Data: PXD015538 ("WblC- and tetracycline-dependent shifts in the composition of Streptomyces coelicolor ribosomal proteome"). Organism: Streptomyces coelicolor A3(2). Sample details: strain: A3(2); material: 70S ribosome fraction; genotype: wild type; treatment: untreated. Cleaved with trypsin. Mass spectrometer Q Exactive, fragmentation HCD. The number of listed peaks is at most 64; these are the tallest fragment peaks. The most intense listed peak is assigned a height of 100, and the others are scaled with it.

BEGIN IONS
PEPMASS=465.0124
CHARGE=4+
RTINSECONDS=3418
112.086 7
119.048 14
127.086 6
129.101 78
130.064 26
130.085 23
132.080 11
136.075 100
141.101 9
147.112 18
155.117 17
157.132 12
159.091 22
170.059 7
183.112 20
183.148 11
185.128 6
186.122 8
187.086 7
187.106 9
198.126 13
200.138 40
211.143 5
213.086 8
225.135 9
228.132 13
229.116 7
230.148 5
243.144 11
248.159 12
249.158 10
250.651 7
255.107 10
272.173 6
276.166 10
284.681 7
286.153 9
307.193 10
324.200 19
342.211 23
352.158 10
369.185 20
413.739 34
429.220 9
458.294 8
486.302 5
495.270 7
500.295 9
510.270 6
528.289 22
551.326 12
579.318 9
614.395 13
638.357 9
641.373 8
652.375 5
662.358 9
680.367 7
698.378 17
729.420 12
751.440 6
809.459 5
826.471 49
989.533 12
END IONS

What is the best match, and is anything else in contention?
GGKVWINIYPDRPLTK (99%)

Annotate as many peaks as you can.
112.086	imm(R-NH3)
129.101	y1-H2O
130.085	y1-NH3
136.075	imm(Y)
147.112	y1
159.091	imm(W)
183.148	int PL-CO
186.122	int GK
200.138	int IN-CO
211.143	int PL
213.086	int PD
225.135	b3-H2O
228.132	int IN
230.148	y2-H2O
243.144	b3
248.159	y2
286.153	int VW
324.200	b4-H2O
342.211	b4
369.185	int PDR
413.739	y7 2+
458.294	y4
495.270	y8 2+
500.295	a5
528.289	b5
579.318	int PDRPL
614.395	y5
641.373	b6
680.367	int PDRPLT
729.420	y6
826.471	y7
989.533	y8

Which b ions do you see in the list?
b3, b4, b5 and b6.

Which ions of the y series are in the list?
y1, y2, y4, y5, y6, y7 and y8.

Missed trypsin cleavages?
1, after K3.

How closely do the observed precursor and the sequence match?
The theoretical value, m/z 465.0150, yields a relative error of -5.6 ppm.